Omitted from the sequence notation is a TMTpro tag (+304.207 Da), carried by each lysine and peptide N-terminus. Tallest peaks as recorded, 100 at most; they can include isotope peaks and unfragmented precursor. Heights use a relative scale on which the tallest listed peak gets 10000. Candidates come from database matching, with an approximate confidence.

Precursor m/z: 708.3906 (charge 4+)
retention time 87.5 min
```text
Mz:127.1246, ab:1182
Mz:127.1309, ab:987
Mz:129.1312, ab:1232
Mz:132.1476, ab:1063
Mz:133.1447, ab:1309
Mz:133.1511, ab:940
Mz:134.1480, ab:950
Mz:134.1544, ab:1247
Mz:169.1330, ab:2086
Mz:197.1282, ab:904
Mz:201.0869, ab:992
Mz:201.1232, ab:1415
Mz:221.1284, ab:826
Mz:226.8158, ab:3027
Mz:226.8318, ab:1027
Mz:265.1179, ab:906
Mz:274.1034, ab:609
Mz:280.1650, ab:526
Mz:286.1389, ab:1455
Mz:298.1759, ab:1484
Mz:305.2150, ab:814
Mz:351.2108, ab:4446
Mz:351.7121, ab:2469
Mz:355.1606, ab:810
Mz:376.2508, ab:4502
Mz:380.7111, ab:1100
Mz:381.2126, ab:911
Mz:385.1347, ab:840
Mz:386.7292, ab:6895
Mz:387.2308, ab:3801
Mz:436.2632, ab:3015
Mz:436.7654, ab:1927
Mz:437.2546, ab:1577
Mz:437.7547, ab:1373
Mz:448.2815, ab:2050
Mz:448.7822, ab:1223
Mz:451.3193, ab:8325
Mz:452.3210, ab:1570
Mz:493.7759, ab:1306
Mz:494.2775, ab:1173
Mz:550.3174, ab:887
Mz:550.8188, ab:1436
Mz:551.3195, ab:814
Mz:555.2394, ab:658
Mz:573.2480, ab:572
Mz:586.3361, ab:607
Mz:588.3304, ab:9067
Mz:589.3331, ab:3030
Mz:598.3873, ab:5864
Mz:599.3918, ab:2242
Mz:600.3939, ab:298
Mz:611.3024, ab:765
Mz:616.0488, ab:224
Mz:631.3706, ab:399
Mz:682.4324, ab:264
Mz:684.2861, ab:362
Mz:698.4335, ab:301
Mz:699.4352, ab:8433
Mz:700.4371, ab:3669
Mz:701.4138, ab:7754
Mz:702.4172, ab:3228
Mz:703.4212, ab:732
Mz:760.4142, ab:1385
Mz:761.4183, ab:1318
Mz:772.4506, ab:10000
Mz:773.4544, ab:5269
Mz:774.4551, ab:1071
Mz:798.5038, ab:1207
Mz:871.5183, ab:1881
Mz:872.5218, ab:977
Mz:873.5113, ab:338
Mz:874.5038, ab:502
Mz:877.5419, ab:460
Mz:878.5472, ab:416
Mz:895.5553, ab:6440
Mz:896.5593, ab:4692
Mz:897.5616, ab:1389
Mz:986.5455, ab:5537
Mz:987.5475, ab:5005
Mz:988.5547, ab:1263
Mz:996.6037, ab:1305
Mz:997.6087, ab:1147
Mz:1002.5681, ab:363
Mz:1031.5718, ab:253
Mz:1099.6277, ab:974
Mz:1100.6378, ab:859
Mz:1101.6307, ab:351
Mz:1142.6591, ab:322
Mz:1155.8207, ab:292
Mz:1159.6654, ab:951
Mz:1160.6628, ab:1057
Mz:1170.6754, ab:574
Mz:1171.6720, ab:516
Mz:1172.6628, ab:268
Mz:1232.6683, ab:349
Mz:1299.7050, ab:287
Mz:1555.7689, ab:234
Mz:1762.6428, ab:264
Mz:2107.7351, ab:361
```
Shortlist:
1. APDLAVDIAEGDTVYTPVTFK: 99%
PTMs: only the fixed ones; Elemental formula: C117[13C]14H206N24[15N]4O40; Error: +1.3 ppm; Backbone bonds with an ion: 16 of 20; Protein match: Uncharacterized protein (Bd2726, Q6MJP4); Location: 279-299; Protein's organism: Bdellovibrio bacteriovorus; Measured neutral mass: 2829.533 Da
Interpreted peaks:
- reporter ion, 127.1246
- reporter ion, 127.1309
- reporter ion, 129.1312
- reporter ion, 132.1476
- reporter ion, 133.1447
- reporter ion, 133.1511
- reporter ion, 134.1480
- reporter ion, 134.1544
- PV-CO internal, 169.1330
- PV internal, 197.1282
- AE internal, 201.0869
- TV internal, 201.1232
- YT internal, 265.1179
- GDT internal, 274.1034
- TPV-H2O internal, 280.1650
- AVD internal, 286.1389
- TPV internal, 298.1759
- cleaved tag, 305.2150
- b1, 376.2508
- y5^2, 448.2815
- y5^2 13C, 448.7822
- y1, 451.3193
- y1 13C, 452.3210
- b3, 588.3304
- b3 13C, 589.3331
- y2, 598.3873
- y2 13C, 599.3918
- y2 13C2, 600.3939
- PDLAVD internal, 611.3024
- y3, 699.4352
- y3 13C, 700.4371
- b4, 701.4138
- b4 13C, 702.4172
- b4 13C2, 703.4212
- b5, 772.4506
- b5 13C, 773.4544
- b5 13C2, 774.4551
- y4, 798.5038
- b6, 871.5183
- b6 13C, 872.5218
- y5-H2O, 877.5419
- y5-H2O 13C, 878.5472
- y5, 895.5553
- y5 13C, 896.5593
- y5 13C2, 897.5616
- b7, 986.5455
- b7 13C, 987.5475
- b7 13C2, 988.5547
- y6, 996.6037
- y6 13C, 997.6087
- b8, 1099.6277
- b8 13C, 1100.6378
- y7, 1159.6654
- y7 13C, 1160.6628
- b9, 1170.6754
- b9 13C, 1171.6720
- b10, 1299.7050

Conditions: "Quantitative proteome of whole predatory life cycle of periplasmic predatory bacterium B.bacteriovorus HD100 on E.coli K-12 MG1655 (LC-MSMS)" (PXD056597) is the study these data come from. The sample was prepared from Bdellovibrio bacteriovorus HD100. The sample: strain: HD100 and K-12 MG1655; material: cell pellet; genotype: wild type; medium: Ca/HEPES buffer. The peptides come from proteins digested with trypsin. Analysis was carried out on Orbitrap Fusion Lumos.